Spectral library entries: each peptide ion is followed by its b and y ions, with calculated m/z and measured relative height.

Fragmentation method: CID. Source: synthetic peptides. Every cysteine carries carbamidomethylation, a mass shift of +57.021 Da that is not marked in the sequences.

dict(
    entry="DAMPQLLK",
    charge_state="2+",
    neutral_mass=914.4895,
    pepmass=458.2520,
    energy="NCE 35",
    peaks=[(147.1128,2,"y1"),(187.0713,11,"b2"),(260.1969,2,"y2"),(299.6998,6,"y5(2+)"),(318.1118,29,"b3"),(365.2200,17,"y6(2+)"),(373.2809,1,"y3"),(598.3923,100,"y5"),(656.3073,1,"b6"),(729.4327,25,"y6"),(769.3913,6,"b7")]
)

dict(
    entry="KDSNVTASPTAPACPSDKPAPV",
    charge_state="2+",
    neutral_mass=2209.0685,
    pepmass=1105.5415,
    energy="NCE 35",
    peaks=[(331.1612,2,"b3"),(383.2289,3,"y4"),(511.3239,17,"y5"),(544.2725,6,"b5"),(569.7817,2,"y11(2+)"),(585.2935,3,"b12(2+)"),(645.3203,9,"b6"),(713.3828,1,"y7"),(716.3574,22,"b7"),(747.8665,1,"y15(2+)"),(792.8698,2,"b16(2+)"),(803.3893,40,"b8"),(810.4356,32,"y8"),(883.4431,1,"y18(2+)"),(914.4307,4,"b18(2+)"),(962.9571,5,"b19(2+)"),(970.4662,14,"y9"),(983.9806,7,"y20(2+)"),(998.4756,33,"b20(2+)"),(1001.4898,13,"b10"),(1041.5034,6,"y10"),(1047.0021,4,"b21(2+)"),(1072.5270,82,"b11"),(1138.5562,100,"y11"),(1209.5933,12,"y12"),(1240.6168,15,"b13"),(1310.6409,2,"y13"),(1400.6475,25,"b14"),(1407.6937,71,"y14"),(1494.7257,37,"y15"),(1497.7002,5,"b15"),(1565.7628,14,"y16"),(1584.7323,1,"b16"),(1666.8105,17,"y17"),(1699.7592,21,"b17"),(1765.8789,2,"y18"),(1827.8541,13,"b18")]
)

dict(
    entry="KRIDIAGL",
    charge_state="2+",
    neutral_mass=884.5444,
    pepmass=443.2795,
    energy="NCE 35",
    peaks=[(132.1019,11,"y1"),(189.1234,59,"y2"),(257.1608,5,"b4(2+)"),(260.1605,18,"y3"),(285.2033,10,"b2"),(313.7029,7,"b5(2+)"),(349.2214,37,"b6(2+)"),(373.2445,22,"y4"),(377.7321,59,"b7(2+)"),(379.2320,1,"y7(2+)"),(398.2874,14,"b3"),(488.2715,3,"y5"),(513.3143,50,"b4"),(601.3555,5,"y6"),(626.3984,52,"b5"),(697.4355,100,"b6"),(754.4570,31,"b7"),(757.4567,7,"y7")]
)

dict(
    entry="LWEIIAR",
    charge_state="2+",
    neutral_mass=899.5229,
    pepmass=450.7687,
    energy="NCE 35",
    peaks=[(175.1190,2,"y1"),(246.1561,5,"y2"),(300.1707,51,"b2"),(301.1870,9,"y5(2+)"),(359.2401,11,"y3"),(394.2267,4,"y6(2+)"),(429.2133,13,"b3"),(472.3242,21,"y4"),(542.2973,5,"b4"),(601.3668,100,"y5"),(655.3813,3,"b5"),(726.4185,1,"b6"),(787.4461,5,"y6")]
)

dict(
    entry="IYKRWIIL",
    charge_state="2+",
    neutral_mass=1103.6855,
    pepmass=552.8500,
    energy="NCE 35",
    peaks=[(245.1860,11,"y2"),(277.1547,7,"b2"),(414.7763,13,"y6(2+)"),(430.7607,26,"b6(2+)"),(487.3027,100,"b7(2+)"),(496.3080,31,"y7(2+)"),(544.3494,11,"y4"),(561.3508,2,"b4"),(700.4504,9,"y5"),(747.4301,7,"b5"),(828.5454,17,"y6"),(860.5141,36,"b6"),(973.5982,3,"b7"),(991.6088,3,"y7")]
)

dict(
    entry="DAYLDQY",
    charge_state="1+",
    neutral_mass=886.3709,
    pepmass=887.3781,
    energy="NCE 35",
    peaks=[(310.1397,7,"y2"),(350.1347,19,"b3"),(425.1667,11,"y3"),(463.2187,24,"b4"),(538.2507,14,"y4"),(578.2457,22,"b5"),(701.3141,32,"y5"),(706.3043,100,"b6")]
)

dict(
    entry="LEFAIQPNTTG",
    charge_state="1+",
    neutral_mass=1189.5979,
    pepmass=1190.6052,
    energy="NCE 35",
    peaks=[(390.2024,2,"b3"),(461.2395,12,"b4"),(489.2303,55,"y5"),(574.3235,22,"b5"),(617.2889,35,"y6"),(702.3821,100,"b6"),(730.3730,8,"y7"),(799.4349,9,"b7"),(801.4101,7,"y8"),(913.4778,11,"b8"),(948.4785,28,"y9"),(1014.5255,35,"b9"),(1115.5731,80,"b10")]
)

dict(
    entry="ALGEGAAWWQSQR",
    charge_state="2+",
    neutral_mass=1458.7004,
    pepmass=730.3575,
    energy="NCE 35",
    peaks=[(242.1499,2,"b3"),(303.1775,4,"y2"),(371.1925,6,"b4"),(390.2096,37,"y3"),(428.2140,4,"b5"),(445.7170,25,"y6(2+)"),(481.2356,12,"y7(2+)"),(499.2511,13,"b6"),(516.7542,2,"y8(2+)"),(518.2681,41,"y4"),(545.2649,3,"y9(2+)"),(570.2882,25,"b7"),(609.7861,10,"y10(2+)"),(638.2969,55,"y11(2+)"),(694.8389,29,"y12(2+)"),(704.3475,100,"y5"),(756.3675,33,"b8"),(890.4268,84,"y6"),(942.4468,25,"b9"),(961.4639,66,"y7"),(1032.5010,14,"y8"),(1070.5054,25,"b10"),(1089.5225,43,"y9"),(1157.5375,8,"b11"),(1218.5651,3,"y10"),(1275.5865,6,"y11"),(1285.5961,9,"b12")]
)

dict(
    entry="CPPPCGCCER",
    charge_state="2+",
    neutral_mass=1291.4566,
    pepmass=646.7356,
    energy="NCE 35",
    peaks=[(258.0907,2,"b2"),(355.1435,3,"b3"),(464.1922,1,"y3"),(469.6675,3,"y7(2+)"),(518.1939,100,"y8(2+)"),(566.7203,7,"y9(2+)"),(681.2443,3,"y5"),(841.2750,2,"y6"),(938.3277,6,"y7"),(1035.3805,18,"y8")]
)

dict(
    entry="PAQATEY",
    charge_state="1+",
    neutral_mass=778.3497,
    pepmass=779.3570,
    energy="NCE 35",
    peaks=[(297.1557,46,"b3"),(368.1928,32,"b4"),(412.1714,6,"y3"),(469.2405,34,"b5"),(483.2086,2,"y4"),(598.2831,100,"b6"),(611.2672,19,"y5"),(682.3043,3,"y6")]
)

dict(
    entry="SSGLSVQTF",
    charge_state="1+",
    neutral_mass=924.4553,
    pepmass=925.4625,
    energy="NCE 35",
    peaks=[(345.1768,5,"b4"),(395.1925,30,"y3"),(432.2089,5,"b5"),(494.2609,7,"y4"),(531.2773,33,"b6"),(581.2930,16,"y5"),(659.3359,57,"b7"),(694.3770,7,"y6"),(751.3985,18,"y7"),(760.3835,100,"b8"),(838.4305,4,"y8")]
)